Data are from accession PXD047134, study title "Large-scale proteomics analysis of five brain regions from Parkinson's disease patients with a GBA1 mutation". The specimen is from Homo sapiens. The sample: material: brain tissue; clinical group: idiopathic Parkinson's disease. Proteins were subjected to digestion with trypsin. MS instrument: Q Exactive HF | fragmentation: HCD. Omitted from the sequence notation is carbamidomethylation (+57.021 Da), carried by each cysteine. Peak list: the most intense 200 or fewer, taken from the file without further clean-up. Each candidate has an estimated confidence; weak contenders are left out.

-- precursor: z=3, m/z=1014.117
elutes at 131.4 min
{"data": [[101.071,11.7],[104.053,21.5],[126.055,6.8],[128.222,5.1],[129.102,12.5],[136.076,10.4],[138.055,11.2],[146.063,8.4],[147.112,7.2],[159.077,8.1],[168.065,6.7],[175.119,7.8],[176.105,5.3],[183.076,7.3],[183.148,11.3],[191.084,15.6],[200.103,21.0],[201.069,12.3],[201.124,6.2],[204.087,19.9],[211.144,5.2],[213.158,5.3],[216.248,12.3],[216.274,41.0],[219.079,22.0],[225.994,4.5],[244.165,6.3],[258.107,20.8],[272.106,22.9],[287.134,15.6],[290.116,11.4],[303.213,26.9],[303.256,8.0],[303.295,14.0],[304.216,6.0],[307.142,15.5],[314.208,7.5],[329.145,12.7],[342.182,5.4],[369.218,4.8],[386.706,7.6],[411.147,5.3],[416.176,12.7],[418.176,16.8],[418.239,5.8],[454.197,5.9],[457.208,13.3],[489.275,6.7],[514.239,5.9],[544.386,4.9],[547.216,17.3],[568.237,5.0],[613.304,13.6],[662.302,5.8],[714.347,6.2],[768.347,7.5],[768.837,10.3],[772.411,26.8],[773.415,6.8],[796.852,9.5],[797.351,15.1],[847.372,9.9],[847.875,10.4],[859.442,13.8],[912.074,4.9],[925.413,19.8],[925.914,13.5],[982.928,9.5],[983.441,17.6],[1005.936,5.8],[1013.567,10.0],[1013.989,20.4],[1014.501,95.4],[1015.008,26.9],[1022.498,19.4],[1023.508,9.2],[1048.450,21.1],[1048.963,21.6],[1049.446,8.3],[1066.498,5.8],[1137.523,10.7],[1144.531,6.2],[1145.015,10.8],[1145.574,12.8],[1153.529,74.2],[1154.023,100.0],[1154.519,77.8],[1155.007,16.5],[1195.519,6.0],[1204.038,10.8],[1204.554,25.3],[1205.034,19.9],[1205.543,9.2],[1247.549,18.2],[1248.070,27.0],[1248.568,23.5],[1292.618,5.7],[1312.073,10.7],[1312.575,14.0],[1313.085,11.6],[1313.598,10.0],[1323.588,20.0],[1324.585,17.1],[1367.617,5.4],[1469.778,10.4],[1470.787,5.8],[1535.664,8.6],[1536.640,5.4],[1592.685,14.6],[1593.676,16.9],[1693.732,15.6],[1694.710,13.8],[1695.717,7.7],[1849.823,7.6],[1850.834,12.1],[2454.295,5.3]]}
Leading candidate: MSAQESTPIMN(+0.98)GVTGPDGEDYSPWADRK 99%
Molecular formula: C128H194N34O48S2
Intensity explained: 61%
Cleavages seen: 21 of 27
Source protein: BAR/IMD domain-containing adapter protein 2 (BAIAP2, Q9UQB8)
Protein positions: 290-317
Taxon: Homo sapiens
Observed mass: 3039.329 Da
Order not shown by the fragments: M1-S2, P8-I9, G12-V13, P16-D17, G18-E19, P23-W24
Marked peaks:
101.071  imm. Q
104.053  imm. M
129.102  y1-H2O
136.076  imm. Y
147.112  y1
159.077  internal SA
183.148  internal PI-CO
191.084  a2
200.103  internal AQ
201.069  b2-H2O
201.124  internal VT
211.144  internal PI
219.079  b2
258.107  internal QE
272.106  b3-H2O
287.134  internal SAQ
290.116  b3
303.213  y2
304.216  y2 M+1
329.145  internal AQE
342.182  internal PIM
386.706  y6²⁺
416.176  internal SAQE
418.176  b4
418.239  y3
457.208  internal PIMN(+0.98)
489.275  y4
547.216  b5
662.302  y11²⁺
768.347  y13²⁺
772.411  y6
773.415  y6 M+1
796.852  y14²⁺
797.351  y14²⁺ M+1
847.372  y15²⁺
847.875  y15²⁺ M+1
859.442  y7
925.413  y17²⁺
925.914  y17²⁺ M+1
982.928  y18²⁺
1022.498  y8
1023.508  y8 M+1
1048.450  y19²⁺
1137.523  y9
1145.015  y21-NH3²⁺
1153.529  y21²⁺
1154.023  y21²⁺ M+1
1154.519  y21²⁺ M+2
1195.519  y22-NH3²⁺
1204.038  y22²⁺
1247.549  y23²⁺
1312.073  y24²⁺
1312.575  y24²⁺ M+1
1313.085  y24²⁺ M+2
1313.598  y24²⁺ M+3
1323.588  y11
1324.585  y11 M+1
1535.664  y13
1592.685  y14
1593.676  y14 M+1
1693.732  y15
1849.823  y17
1850.834  y17 M+1